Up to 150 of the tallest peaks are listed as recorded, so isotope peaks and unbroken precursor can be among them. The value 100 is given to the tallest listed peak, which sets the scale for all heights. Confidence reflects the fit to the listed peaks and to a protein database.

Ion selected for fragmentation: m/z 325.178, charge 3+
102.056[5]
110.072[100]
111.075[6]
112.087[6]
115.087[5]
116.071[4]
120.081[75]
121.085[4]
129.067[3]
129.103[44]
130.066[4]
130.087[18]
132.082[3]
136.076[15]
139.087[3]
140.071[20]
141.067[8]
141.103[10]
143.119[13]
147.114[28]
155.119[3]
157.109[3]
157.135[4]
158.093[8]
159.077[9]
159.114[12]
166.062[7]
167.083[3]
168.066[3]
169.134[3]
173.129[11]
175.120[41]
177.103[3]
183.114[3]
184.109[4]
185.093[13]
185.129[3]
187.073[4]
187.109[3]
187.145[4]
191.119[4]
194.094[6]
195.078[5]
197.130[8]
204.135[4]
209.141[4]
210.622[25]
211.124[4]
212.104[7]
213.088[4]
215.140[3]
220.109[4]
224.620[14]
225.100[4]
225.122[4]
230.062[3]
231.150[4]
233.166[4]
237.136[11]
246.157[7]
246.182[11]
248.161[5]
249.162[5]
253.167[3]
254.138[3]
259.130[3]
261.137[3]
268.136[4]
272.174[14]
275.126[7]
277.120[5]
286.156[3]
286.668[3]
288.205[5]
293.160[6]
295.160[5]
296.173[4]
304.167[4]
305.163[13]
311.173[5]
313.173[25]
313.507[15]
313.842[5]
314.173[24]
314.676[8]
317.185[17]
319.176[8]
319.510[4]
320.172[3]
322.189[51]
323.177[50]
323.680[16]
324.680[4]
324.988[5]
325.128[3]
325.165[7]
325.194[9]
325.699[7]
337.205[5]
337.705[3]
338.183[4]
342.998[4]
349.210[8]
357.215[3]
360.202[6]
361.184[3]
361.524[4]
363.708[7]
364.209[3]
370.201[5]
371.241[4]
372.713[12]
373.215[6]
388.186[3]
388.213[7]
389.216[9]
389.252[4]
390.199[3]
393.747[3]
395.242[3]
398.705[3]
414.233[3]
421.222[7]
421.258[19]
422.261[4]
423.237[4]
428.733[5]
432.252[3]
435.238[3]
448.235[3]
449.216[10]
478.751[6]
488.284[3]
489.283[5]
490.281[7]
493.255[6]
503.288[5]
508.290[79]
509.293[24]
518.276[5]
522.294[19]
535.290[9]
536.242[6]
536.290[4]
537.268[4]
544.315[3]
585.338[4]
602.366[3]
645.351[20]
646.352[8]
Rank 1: QTVHSVFR (confidence 99%)
Chemical formula: C43H68N14O12 | Theoretical neutral mass: 972.5141 Da | Bond coverage: 7 of 7 | Neutral mass: 972.512 Da | Order not shown by the fragments: none
Peak assignments: 175.120 = y1+; 322.189 = y2+; 421.258 = y3+; 508.290 = y4+; 645.351 = y5+; 323.177 = y5++; 372.713 = y6++; 423.237 = y7++; 157.109 = y1-H2O+; 158.093 = y1-NH3+; 305.163 = y2-NH3+; 490.281 = y4-H2O+; 363.708 = y6-H2O++; 414.233 = y7-H2O++; 212.104 = b2-H2O+; 213.088 = b2-NH3+; 311.173 = b3-H2O+; 448.235 = b4-H2O+; 449.216 = b4-NH3+; 224.620 = b4-H2O++; 268.136 = b5-H2O++; 319.176 = prec-H2O+++; 159.114 = int(SV-CO); 187.109 = int(SV); 209.141 = int(VH-CO); 225.100 = int(HS); 237.136 = int(VH); 320.172 = int(TVH-H2O); 338.183 = int(TVH); 110.072 = Imm-H; 112.087 = Imm-R-NH3; 120.081 = Imm-F; 111.075 = Imm-H 13C; 121.085 = Imm-F 13C; 225.122 = b4-H2O++ 13C; 319.510 = prec-H2O+++ 13C; 323.680 = y5++ 13C; 364.209 = y6-H2O++ 13C; 373.215 = y6++ 13C; 422.261 = y3+ 13C; 509.293 = y4+ 13C; 646.352 = y5+ 13C

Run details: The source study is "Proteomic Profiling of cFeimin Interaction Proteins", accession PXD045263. Organism of origin: Homo sapiens. Recorded for this sample: strain: HSkMC; material: skeletal muscle cells; genotype: overexpression of Flag-tagged cFeimin; treatment: adenoviral infection; bait Flag-cFeimin; time: 48 h differentiation; extract: anti-Flag (DYKDDDK) agarose pull-down; fraction: gel region 50-75 kDa. Digestion was done with trypsin. Fragmentation by HCD; spectra measured on Orbitrap Fusion.